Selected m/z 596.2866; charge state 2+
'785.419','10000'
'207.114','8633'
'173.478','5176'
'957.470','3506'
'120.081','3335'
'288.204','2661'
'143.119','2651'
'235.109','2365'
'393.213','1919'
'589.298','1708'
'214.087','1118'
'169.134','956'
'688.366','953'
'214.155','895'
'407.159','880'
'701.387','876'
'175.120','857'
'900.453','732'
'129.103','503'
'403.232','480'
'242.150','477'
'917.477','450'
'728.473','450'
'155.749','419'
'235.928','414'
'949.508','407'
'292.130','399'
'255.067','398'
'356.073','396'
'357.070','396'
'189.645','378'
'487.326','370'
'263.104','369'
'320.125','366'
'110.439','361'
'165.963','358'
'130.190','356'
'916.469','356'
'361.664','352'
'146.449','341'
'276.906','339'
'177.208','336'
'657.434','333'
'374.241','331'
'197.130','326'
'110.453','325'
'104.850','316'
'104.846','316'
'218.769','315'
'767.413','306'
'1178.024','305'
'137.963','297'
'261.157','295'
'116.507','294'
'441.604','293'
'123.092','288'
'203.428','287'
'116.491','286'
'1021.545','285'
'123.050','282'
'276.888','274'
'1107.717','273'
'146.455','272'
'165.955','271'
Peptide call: SFGDPVADDLR (confidence 0.99)
Monoisotopic mass: 1190.5568 Da; Mass error: +1.6 ppm; Intensity explained: 62%; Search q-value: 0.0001; Species: Nitratidesulfovibrio vulgaris
Fragment annotation: y1 175.120 | y2 288.204 | y3 403.232 | y5 589.298 | y6 688.366 | y7 785.419 | y7++ 393.213 | y8 900.453 | y9 957.470 | b2 235.109 | b3 292.130 | b4 407.159 | y7-H2O 767.413 | a2 207.114 | int. PV-CO 169.134 | int. PV 197.130 | int. FGD 320.125 | imm(F) 120.081

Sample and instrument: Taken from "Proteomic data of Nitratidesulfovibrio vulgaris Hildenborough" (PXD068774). The sample derives from Nitratidesulfovibrio vulgaris str. Hildenborough. Experimental condition: strain: Hildenborough DSM 644; material: whole cell pellet; treatment: no sulfamethoxazole; dose: 0 µM; medium: hydrogen, acetate, sulfate; time: day 31, late stationary phase; extract: tryptic digest of crude extract. Protein digestion was performed with trypsin. Instrument: Orbitrap Fusion; fragmentation: HCD.